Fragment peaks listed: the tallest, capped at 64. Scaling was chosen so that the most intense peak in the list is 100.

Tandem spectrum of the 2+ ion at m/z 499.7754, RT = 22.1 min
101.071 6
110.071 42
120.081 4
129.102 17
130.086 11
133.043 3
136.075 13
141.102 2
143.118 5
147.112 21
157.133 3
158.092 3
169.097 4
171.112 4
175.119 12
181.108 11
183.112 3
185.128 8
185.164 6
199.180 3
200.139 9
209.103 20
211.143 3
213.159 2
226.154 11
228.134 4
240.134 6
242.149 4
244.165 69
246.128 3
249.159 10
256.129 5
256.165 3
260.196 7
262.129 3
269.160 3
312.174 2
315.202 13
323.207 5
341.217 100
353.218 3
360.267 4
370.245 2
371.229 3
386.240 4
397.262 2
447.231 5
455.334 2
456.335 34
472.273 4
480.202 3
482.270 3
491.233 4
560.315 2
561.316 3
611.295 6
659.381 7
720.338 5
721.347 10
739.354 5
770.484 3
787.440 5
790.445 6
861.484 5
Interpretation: HAASMLQLK
Certainty: firm, 99%
Also possible: none
Modifications: none; Molecular formula: C43H75N13O12S; Calculated monoisotopic mass: 997.5379 Da; Mass error: -1.6 ppm; Backbone bonds with an ion: 5 of 8; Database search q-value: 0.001; Protein: Uncharacterized protein (PCOR1329_LOCUS50303, A0ABN9UR51); Position in protein: 149-157; Observed mass: 997.536 Da; Order not fixed by the main ion series: A3-L6
Fragment annotation: y1+ +K (147.112), y2+ +L (260.196), y7+ (790.445), y8+ +A (861.484), b2+ +HA (209.103), b6+ (611.295), b7+ +Q (739.354), y1-H2O+ (129.102), y1-NH3+ (130.086), y3-H2O+ (370.245), y3-NH3+ (371.229), b3-H2O+ (262.129), b5-H2O+ (480.202), b7-H2O+ (721.347), a2+ (181.108), imm. Q (101.071), imm. H (110.071)

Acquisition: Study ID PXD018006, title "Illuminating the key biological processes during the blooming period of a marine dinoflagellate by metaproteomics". The biological material was derived from Prorocentrum donghaiense. Digestion was done with trypsin. Acquisition: HCD on Q Exactive HF.